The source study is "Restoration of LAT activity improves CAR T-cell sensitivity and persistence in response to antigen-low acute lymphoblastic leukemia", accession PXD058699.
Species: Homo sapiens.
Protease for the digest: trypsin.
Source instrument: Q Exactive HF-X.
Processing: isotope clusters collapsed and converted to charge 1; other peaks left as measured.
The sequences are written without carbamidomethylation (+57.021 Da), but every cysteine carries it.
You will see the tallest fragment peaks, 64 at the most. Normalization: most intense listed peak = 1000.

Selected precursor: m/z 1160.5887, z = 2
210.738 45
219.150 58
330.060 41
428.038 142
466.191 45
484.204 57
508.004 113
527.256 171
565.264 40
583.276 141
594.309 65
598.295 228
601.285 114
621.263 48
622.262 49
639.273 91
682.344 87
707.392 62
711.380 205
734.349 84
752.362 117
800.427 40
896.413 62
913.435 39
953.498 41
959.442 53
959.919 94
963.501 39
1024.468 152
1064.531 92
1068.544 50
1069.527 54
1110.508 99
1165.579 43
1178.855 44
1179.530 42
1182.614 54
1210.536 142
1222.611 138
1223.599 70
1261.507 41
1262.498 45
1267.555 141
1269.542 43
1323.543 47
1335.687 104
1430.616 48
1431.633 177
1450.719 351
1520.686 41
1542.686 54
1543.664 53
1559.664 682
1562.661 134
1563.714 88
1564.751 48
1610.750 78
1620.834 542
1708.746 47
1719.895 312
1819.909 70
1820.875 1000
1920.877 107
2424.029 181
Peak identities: 800.427 y7 | 963.501 y8 | 1064.531 y9 | 1165.579 y10 | 1222.611 y11 | 1335.687 y12 | 1450.719 y13 | 1620.834 y15 | 1719.895 y16 | 601.285 b6 | 484.204 b5-H2O | 583.276 b6-H2O | 682.344 b7-H2O
Peptide matches:
1. EDVGTVVGIDLGTTYSCVGVFK[+4.0251] | probable, 90%
Theoretical neutral mass: 2319.1606 Da
Mass error: +1.0 ppm
Share of listed intensity explained: 26%
Bonds covered: 9 of 21
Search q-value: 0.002
Source protein: Endoplasmic reticulum chaperone BiP (HSPA5, P11021)
Protein positions: 25-46
Observed mass: 2319.163 Da
Order not shown by the fragments: E1-V6, G8-I9, S16-K22